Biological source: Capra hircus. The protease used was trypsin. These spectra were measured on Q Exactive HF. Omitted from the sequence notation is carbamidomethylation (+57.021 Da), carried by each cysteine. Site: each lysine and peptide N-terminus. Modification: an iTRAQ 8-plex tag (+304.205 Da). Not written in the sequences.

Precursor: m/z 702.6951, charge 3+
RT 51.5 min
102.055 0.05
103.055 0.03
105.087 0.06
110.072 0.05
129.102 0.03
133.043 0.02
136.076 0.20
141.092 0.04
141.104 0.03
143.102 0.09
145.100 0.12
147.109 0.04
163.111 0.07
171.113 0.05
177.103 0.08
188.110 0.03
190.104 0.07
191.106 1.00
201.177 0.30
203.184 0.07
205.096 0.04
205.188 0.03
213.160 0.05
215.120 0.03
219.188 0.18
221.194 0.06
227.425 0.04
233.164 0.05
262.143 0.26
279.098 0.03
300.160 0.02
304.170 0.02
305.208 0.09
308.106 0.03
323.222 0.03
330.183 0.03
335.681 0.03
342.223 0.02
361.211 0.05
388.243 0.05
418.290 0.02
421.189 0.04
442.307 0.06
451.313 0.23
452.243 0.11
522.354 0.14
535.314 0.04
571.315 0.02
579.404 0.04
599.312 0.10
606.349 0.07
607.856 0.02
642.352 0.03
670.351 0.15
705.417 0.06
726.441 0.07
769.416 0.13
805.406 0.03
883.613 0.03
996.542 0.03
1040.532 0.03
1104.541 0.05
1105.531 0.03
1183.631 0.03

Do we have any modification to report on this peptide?
Yes. Reportable: oxidation on M1.

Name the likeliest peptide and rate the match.
1) M[Oxidation]FAVYDGFEGFAK (0.99)

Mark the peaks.
451.313: y(1); 136.076: imm. Y; 670.351: b(3); 522.354: y(2); 769.416: b(4); 452.243: b(1); 599.312: b(2); 606.349: b(3)-CH4SO; 726.441: y(4); 705.417: b(4)-CH4SO; 1104.541: b(7); 102.055: imm. E; 535.314: b(2)-CH4SO; 1040.532: b(7)-CH4SO; 642.352: a(3); 571.315: a(2)

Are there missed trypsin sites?
None were missed.

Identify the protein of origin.
ATP-dependent 6-phosphofructokinase (PFKP, A0A452G1S0), residues 444 to 456 (other genes whose proteins hold it: 1).

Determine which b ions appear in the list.
b1, b2, b3, b4 and b7.